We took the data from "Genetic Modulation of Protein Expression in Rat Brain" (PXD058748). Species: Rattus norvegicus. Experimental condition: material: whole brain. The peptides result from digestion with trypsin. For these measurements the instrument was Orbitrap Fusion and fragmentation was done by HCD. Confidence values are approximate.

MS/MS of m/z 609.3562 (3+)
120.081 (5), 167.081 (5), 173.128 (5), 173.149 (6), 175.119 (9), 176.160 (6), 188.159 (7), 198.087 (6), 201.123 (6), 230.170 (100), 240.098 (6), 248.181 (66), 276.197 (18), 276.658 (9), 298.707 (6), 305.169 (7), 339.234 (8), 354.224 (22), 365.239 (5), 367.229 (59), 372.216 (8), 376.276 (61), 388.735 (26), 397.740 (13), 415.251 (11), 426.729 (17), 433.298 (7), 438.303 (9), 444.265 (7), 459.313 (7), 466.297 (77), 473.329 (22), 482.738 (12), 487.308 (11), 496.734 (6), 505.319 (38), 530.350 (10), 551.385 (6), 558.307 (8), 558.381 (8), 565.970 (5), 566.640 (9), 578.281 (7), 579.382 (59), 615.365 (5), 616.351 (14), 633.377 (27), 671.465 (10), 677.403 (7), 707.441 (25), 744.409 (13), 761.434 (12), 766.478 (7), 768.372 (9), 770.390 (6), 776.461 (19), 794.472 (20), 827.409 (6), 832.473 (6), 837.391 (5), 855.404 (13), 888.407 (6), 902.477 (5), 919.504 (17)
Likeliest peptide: (tmt)-HVIQSISAQQEK(tmt) [99%]
Modifications: a TMT 6/10/11-plex tag on the N-terminus and a TMT 6/10/11-plex tag on K12
Formula: C74[13C]8H138N20[15N]2O24
Explained intensity: 65%
Bond coverage: 11 of 11
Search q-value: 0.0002
Assigned peaks:
173.128  int SI-CO
201.123  int SI
230.170  tag ion
339.234  a1
354.224  b4^2
367.229  b1
372.216  y4-H2O^2
376.276  y1
388.735  b5-H2O^2
397.740  b5^2
438.303  a2
466.297  b2
487.308  y2-H2O
505.319  y2
551.385  a3
579.382  b3
615.365  y3-H2O
616.351  y3-NH3
633.377  y3
707.441  b4
744.409  y4-NH3
761.434  y4
766.478  a5
776.461  b5-H2O
794.472  b5
832.473  y5
902.477  y6-NH3
919.504  y6